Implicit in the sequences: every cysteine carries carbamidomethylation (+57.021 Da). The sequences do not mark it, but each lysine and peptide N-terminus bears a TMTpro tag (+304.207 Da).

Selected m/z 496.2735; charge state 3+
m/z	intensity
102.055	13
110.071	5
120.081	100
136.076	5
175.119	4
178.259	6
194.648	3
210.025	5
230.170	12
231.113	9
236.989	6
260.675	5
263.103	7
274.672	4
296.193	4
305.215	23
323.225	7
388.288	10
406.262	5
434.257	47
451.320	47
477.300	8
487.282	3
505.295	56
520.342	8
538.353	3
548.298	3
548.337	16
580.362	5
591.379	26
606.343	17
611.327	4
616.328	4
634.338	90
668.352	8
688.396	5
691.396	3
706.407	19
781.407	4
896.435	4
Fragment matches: 451.320 -> y1; 520.342 -> y2; 260.675 -> y2 2+; 591.379 -> y3; 296.193 -> y3 2+; 706.407 -> y4; 434.257 -> b1; 505.295 -> b2; 634.338 -> b3; 781.407 -> b4; 896.435 -> b5; 688.396 -> y4-H2O; 487.282 -> b2-H2O; 616.328 -> b3-H2O; 406.262 -> a1; 477.300 -> a2; 606.343 -> a3; 263.103 -> internal FD; 102.055 -> immonium E; 120.081 -> immonium F; 305.215 -> intact tag
Sequence: EAEFDAS[Dehydrated]K
Confidence: probable, 90%
PTMs: dehydration on S7
Chemical formula: C54[13C]14H105N11[15N]4O21
Calculated mass: 1485.7961 Da
Intensity explained: 81%
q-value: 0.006
From protein: Myosin light chain 3 (Myl3, P09542)
Species: Mus musculus
Order not fixed by the main ion series: none

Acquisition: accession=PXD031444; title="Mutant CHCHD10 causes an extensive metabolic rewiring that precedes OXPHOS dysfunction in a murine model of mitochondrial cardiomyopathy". Species sampled: Mus musculus. Conditions of this sample: material: heart. Proteins were digested with trypsin. Spectra were acquired by HCD fragmentation; the instrument was Orbitrap Fusion Lumos.